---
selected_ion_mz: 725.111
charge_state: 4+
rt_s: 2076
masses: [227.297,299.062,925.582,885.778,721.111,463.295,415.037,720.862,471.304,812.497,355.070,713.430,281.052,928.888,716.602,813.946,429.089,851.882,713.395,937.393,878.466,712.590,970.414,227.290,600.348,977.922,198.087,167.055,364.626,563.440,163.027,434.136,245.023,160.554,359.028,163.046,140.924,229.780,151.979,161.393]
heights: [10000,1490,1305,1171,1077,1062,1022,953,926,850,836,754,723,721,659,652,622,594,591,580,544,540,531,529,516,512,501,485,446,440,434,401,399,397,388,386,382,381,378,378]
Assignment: QNPSTREAEEETTNDNGVLVLEPARK
Match probability: 90%
Other candidates: -
PTMs: none
Elemental formula: C119H197N37O47
Theoretical neutral mass: 2896.4163 Da
Intensity explained: 33%
Bonds covered: 9 of 25
Protein: Cell surface glycoprotein MUC18 (MCAM, P43121)
Residues: 287-312
Peak identities:
y8^2 463.30
y4 471.30
y5 600.35
y6 713.43
precursor-17^4 720.86
precursor-17^4 iso1 721.11
y7 812.50
y15^2 813.95
y16^2 878.47
y24^3 885.78
y8 925.58
b17-17^2 928.89
b17^2 937.39
b18-18^2 977.92

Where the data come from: The sample derives from Homo sapiens. Digested with trypsin. Instrument used: Orbitrap Exploris 480. Fragmentation used: HCD.